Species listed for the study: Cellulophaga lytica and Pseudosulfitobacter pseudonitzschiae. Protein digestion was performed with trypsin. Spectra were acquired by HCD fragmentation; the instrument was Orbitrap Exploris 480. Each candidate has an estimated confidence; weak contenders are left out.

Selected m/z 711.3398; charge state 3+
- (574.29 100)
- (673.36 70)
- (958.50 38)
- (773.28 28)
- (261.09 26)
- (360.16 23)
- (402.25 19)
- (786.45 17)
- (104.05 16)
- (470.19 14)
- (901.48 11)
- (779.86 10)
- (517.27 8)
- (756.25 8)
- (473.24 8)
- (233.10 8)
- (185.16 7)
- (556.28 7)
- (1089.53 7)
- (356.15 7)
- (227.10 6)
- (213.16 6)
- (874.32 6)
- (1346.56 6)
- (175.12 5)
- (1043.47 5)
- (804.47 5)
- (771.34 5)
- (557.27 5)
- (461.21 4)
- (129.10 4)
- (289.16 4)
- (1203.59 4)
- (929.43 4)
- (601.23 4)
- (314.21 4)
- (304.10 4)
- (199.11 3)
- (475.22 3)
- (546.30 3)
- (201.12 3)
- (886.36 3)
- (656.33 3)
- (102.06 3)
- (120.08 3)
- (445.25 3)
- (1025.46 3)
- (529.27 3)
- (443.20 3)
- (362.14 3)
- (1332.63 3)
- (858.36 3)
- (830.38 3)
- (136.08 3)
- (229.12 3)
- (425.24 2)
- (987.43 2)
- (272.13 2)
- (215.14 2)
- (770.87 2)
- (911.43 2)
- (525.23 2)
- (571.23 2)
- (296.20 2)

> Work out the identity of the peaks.
b5 574.29 | y6 673.36 | y9 958.50 | b2 261.09 | b3 360.16 | y3 402.25 | y7 786.45 | immonium M 104.05 | internal PEEN 470.19 | y8 901.48 | y14++ 779.86 | y4 517.27 | b4 473.24 | a2 233.10 | internal VL-CO 185.16 | b5-H2O 556.28 | y10 1089.53 | internal PEE 356.15 | internal PE 227.10 | internal VL 213.16 | b12 1346.56 | y1 175.12 | b9 1043.47 | y14-NH3++ 771.34 | y5-NH3 557.27 | y2 289.16 | y11 1203.59 | b8 929.43 | internal PEENM 601.23 | internal VLT 314.21 | internal MGD 304.10 | internal TP 199.11 | a5 546.30 | internal EV-CO 201.12 | y6-NH3 656.33 | immonium E 102.06 | a4 445.25 | b9-H2O 1025.46 | y12 1332.63 | y15++ 830.38 | internal EV 229.12 | y2-NH3 272.13 | internal LT 215.14 | y14-H2O++ 770.87 | internal VLT-H2O 296.20

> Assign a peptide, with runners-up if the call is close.
- MEVLTPEENMGDIVGDLNR (near certain, 99%)

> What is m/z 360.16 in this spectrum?
m/z 360.16, ion b3, the first 3 residues (MEV), charge 1+.

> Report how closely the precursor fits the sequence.
Taking 711.3381 as the calculated m/z, the error equals +2.4 ppm.

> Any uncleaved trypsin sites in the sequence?
None.

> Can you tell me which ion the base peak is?
The m/z 574.29 peak is b5, meaning the first 5 residues (MEVLT), charge 1+.